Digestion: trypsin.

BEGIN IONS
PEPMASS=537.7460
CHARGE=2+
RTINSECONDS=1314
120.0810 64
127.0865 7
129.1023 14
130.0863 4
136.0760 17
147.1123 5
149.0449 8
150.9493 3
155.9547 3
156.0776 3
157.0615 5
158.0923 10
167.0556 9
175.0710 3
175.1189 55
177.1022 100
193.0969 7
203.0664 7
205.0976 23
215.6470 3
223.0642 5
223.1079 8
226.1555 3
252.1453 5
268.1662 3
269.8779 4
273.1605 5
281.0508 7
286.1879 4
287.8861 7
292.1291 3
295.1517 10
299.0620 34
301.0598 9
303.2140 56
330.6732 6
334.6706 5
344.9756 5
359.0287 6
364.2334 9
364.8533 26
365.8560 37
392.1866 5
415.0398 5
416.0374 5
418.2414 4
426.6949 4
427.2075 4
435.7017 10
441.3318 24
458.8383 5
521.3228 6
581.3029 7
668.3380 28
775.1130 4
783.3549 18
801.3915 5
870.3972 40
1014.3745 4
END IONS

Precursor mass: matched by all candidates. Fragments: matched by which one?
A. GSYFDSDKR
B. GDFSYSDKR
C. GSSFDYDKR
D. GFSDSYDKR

D. b and y ions matched: 3 for A, 5 for B, 4 for C and 11 for D.

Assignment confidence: 0.99
Marked peaks: 120.0810 -> imm F, 136.0760 -> imm Y, 158.0923 -> y1-NH3, 175.0710 -> int. SD-CO, 175.1189 -> y1, 177.1022 -> a2, 203.0664 -> int. SD, 205.0976 -> b2, 286.1879 -> y2-NH3, 292.1291 -> b3, 303.2140 -> y2, 334.6706 -> y5++, 392.1866 -> y6++, 418.2414 -> y3, 426.6949 -> y7-H2O++, 435.7017 -> y7++, 581.3029 -> y4, 668.3380 -> y5, 870.3972 -> y7